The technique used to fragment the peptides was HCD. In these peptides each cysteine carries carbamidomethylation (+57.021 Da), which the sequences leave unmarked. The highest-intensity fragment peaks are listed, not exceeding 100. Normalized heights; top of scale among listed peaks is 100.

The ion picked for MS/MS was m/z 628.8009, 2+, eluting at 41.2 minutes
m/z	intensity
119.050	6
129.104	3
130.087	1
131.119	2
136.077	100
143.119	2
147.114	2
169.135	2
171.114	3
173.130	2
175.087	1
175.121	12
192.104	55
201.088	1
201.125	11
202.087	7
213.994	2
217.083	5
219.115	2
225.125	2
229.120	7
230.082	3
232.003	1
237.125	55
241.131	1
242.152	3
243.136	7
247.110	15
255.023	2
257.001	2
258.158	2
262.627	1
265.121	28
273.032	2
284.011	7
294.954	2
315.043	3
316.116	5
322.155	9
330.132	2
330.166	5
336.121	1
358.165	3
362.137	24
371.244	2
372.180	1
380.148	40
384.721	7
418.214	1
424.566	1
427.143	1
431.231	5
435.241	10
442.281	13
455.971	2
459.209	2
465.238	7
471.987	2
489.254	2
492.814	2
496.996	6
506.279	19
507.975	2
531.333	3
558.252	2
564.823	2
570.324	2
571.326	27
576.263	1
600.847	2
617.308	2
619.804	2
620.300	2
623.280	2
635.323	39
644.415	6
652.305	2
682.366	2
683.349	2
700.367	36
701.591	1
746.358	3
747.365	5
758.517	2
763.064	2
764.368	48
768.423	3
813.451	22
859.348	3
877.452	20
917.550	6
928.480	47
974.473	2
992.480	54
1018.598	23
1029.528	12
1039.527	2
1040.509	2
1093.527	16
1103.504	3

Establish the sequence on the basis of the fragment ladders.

The precursor m/z of 628.8009 at charge 2+ translates to a neutral mass of 1255.587 Da.

y ladder (C-terminus first), start = water + proton (19.018):
y1 175.121: +156.103 = R
y2 322.155: +147.034 = M(+15.99)
y3 435.241: +113.086 = L/I
y4 506.279: +71.038 = A
y5 635.323: +129.044 = E
y6 764.368: +129.045 = E
y7 877.452: +113.084 = L/I
y8 992.480: +115.028 = D
y9 1093.527: +101.047 = T
Going from the last y ion to the whole peptide (MH+): 163.07 = Y

Starting from a proton (1.007), the b series reads from the N-terminus:
b2 265.121: +264.114 = a mass that would fit T + Y
b3 380.148: +115.027 = D

The matching sequence is YTDLEEALM[+15.9949]R, which has a calculated mass of 1255.575 Da. Caveat: nothing in these steps tells L from I.

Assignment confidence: 0.99
Identified fragments: [(136.077, "Y immonium"), (175.121, "y1"), (201.088, "internal EA"), (201.125, "internal DL-CO"), (217.083, "internal TD"), (225.125, "internal LE-H2O"), (229.120, "internal DL"), (237.125, "a2"), (243.136, "internal LE"), (247.110, "b2-H2O"), (258.158, "y2-CH4SO"), (265.121, "b2"), (322.155, "y2"), (330.132, "internal EEA"), (330.166, "internal TDL"), (358.165, "internal DLE"), (362.137, "b3-H2O"), (371.244, "y3-CH4SO"), (372.180, "internal LEE"), (380.148, "b3"), (418.214, "y3-NH3"), (435.241, "y3"), (442.281, "y4-CH4SO"), (459.209, "internal TDLE"), (489.254, "y4-NH3"), (506.279, "y4"), (571.326, "y5-CH4SO"), (617.308, "y5-H2O"), (635.323, "y5"), (700.367, "y6-CH4SO"), (746.358, "y6-H2O"), (764.368, "y6"), (813.451, "y7-CH4SO"), (877.452, "y7"), (928.480, "y8-CH4SO"), (974.473, "y8-H2O"), (992.480, "y8"), (1029.528, "y9-CH4SO"), (1093.527, "y9")]